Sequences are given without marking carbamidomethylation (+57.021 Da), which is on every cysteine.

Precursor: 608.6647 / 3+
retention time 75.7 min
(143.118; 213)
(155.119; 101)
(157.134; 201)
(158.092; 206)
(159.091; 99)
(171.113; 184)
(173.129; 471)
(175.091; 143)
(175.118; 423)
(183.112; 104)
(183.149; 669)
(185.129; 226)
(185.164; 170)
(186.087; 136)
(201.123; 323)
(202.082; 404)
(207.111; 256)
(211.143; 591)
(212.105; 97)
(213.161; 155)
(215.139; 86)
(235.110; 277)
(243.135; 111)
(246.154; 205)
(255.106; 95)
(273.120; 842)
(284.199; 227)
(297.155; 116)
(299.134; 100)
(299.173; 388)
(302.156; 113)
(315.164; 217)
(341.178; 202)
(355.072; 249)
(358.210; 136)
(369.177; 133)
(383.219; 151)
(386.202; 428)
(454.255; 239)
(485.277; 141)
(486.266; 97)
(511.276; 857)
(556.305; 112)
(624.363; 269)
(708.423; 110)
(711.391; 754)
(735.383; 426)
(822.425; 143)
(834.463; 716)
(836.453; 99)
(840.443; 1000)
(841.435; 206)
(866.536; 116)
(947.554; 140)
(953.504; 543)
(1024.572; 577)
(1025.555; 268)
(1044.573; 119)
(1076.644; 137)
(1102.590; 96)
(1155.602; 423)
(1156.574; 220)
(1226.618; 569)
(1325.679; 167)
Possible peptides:
1) ISNALVAMAIESLGAHAR (confident)
Modifications: none
Explained intensity: 67%
Bonds covered: 16 of 17
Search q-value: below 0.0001
Protein: Aspartokinase (ask, P9WPX3)
Position in protein: 76-93
Species: Mycobacterium tuberculosis
Observed mass: 1822.972 Da
Ion assignments: 840.443 y8+; 511.276 y5+; 273.120 SNA internal; 711.391 y7+; 1024.572 y10+; 1226.618 y12+; 953.504 y9+; 173.129 a2+; 386.202 b4+; 175.118 y1+; 1155.602 y11+; 202.082 SN internal; 299.173 NAL internal; 201.123 b2+; 624.363 y6+; 454.255 y4+; 284.199 ALV internal; 185.129 AL internal; 315.164 b3+; 143.118 VA-CO internal; 158.092 y1-NH3+; 246.154 y2+; 157.134 AL-CO internal; 171.113 VA internal; 185.164 LV-CO internal; 1325.679 y13+; 213.161 LV internal; 383.219 y3+; 822.425 y8-H2O+; 186.087 NA internal; 358.210 a4+; 369.177 b4-NH3+; 297.155 b3-H2O+; 302.156 VAM internal; 243.135 IE internal; 183.112 b2-H2O+; 255.106 SNA-H2O internal; 215.139 IE-CO internal

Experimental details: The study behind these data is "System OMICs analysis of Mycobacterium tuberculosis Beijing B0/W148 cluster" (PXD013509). The sample was obtained from Mycobacterium tuberculosis. Sample details: material: cells; medium: Middlebrook 7H9 with OADC; extract: whole-cell lysate, in-gel trypsin digest. Peptides were produced with trypsin as the protease. MS used: Q Exactive.